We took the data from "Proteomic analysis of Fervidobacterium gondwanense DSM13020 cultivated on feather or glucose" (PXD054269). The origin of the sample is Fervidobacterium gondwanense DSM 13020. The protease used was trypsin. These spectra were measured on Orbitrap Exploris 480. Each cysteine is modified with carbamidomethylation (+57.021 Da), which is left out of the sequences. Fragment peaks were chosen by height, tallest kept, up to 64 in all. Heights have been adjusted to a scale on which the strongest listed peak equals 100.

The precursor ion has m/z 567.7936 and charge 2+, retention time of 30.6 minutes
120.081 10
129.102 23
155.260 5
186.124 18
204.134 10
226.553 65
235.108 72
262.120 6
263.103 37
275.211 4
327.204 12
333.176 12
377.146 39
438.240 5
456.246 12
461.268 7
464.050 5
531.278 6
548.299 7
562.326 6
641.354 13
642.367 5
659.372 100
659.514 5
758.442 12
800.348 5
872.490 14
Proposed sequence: DFNVPTKEGK
Certainty: 0.99
Chemical formula: C50H79N13O17
Mass error: +0.8 ppm
Cleavages seen: 7 of 9
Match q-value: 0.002
Specificity: one end was not made by the enzyme
Identified fragments:
  120.081 imm F
  129.102 y1-18
  186.124 y2-18
  204.134 y2
  235.108 a2
  262.120 FN internal
  263.103 b2
  327.204 PTK internal
  333.176 y3
  377.146 b3
  456.246 PTKE internal
  461.268 y4
  562.326 y5
  641.354 y6-18
  659.372 y6
  758.442 y7
  872.490 y8